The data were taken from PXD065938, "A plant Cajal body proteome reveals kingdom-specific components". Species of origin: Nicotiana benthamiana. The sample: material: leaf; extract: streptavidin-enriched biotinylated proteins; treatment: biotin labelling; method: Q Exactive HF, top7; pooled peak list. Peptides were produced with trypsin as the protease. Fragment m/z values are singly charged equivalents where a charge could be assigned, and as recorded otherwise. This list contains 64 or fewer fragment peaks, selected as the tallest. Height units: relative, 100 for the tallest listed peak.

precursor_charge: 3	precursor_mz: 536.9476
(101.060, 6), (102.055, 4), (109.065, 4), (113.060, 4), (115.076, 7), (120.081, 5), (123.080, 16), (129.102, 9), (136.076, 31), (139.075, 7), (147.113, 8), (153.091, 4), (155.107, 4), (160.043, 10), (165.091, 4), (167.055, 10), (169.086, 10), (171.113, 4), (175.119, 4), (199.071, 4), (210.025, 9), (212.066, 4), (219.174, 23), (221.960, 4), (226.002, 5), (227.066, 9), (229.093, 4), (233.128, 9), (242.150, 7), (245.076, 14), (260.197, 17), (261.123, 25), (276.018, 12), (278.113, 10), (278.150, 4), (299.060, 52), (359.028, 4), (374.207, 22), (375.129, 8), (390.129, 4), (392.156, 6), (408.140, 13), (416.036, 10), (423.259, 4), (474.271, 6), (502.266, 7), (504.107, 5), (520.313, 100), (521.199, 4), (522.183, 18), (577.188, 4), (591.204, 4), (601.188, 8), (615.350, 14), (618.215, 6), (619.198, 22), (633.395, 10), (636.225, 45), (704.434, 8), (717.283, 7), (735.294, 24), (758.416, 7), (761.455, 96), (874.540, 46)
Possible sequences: {"[Acetyl]-SDYNNVIGALPYLK": "90%"}
Modifications: acetylation on the N-terminus | Chemical formula: C74H113N17O23 | Theoretical neutral mass: 1607.8195 Da | Intensity explained: 67% | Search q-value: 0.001
Fragment annotation:
| m/z | ion |
|---|---|
| 520.31 | y4 |
| 761.46 | y7 |
| 874.54 | y8 |
| 636.23 | b5 |
| 136.08 | imm. Y |
| 261.12 | internal-PY |
| 735.29 | b6 |
| 619.20 | b5-NH3 |
| 374.21 | internal-LPY |
| 522.18 | b4 |
| 260.20 | y2 |
| 245.08 | b2 |
| 408.14 | b3 |
| 633.40 | y5 |
| 278.11 | internal-YN |
| 233.13 | internal-PY-CO |
| 129.10 | y1-H2O |
| 227.07 | b2-H2O |
| 147.11 | y1 |
| 704.43 | y6 |
| 242.15 | internal-IGA |
| 717.28 | b6-H2O |
| 618.22 | b5-H2O |
| 392.16 | internal-YNN |
| 171.11 | internal-IG |
| 423.26 | y3 |
| 229.09 | internal-NN |
| 390.13 | b3-H2O |
| 102.06 | a1 |